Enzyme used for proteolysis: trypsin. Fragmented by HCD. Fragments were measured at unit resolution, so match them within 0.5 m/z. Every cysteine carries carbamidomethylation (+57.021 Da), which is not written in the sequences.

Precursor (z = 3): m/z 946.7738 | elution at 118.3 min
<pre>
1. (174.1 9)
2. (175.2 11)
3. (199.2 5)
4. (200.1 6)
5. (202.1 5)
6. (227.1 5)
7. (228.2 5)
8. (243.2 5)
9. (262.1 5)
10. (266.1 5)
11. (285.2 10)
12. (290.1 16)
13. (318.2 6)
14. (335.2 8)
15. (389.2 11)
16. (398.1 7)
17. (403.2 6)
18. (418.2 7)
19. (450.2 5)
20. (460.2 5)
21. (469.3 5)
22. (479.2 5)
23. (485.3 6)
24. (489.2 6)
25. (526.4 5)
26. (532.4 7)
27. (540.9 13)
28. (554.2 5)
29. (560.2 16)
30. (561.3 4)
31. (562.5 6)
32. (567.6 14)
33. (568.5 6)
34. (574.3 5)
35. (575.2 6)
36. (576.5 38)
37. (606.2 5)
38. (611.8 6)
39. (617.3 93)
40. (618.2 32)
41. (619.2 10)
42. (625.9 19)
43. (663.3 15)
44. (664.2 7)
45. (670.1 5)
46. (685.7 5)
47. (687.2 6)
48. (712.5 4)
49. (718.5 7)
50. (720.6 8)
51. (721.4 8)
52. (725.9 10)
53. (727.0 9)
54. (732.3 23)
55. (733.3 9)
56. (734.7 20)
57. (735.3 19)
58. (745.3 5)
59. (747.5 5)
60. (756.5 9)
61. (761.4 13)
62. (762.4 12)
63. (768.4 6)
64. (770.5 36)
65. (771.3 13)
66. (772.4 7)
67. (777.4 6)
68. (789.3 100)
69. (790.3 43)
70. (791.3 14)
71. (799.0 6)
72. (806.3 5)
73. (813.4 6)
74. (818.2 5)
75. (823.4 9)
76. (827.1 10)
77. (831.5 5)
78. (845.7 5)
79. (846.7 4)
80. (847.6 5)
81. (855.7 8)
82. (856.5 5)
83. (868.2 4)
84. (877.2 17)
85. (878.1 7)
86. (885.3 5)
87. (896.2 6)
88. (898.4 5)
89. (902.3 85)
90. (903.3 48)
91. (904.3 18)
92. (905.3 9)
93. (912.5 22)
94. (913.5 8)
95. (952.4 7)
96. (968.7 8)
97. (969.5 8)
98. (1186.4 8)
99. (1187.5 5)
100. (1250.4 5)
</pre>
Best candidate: SPHQNVCEQAVW(+31.99)ALGNIIGDGPQCR (confidence 0.90)
Modified residues: dioxidation on W12 | Chemical formula: C118H184N38O40S2 | Explained intensity: 59% | Cleavages seen: 18 of 24 | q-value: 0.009 | Stretches of unproven order: S1-Q4, N5-V6, G15-N16, P22-Q23
Peak assignments: 175.2 is y1, 335.2 is y2, 450.2 is b4, 540.9 is b9 2+, 560.2 is y4, 561.3 is y4 13C, 576.5 is b10 2+, 617.3 is y5, 618.2 is y5 13C, 625.9 is b11 2+, 663.3 is b6, 664.2 is b6 13C, 725.9 is b12-H2O 2+, 732.3 is y6, 733.3 is y6 13C, 734.7 is b12 2+, 761.4 is b13-H2O 2+, 770.5 is b13 2+, 789.3 is y7, 790.3 is y7 13C, 806.3 is b7-NH3, 823.4 is b7, 827.1 is b14 2+, 902.3 is y8, 903.3 is y8 13C, 912.5 is b16 2+, 952.4 is b8, 968.7 is b17 2+, 1186.4 is y11, 1187.5 is y11 13C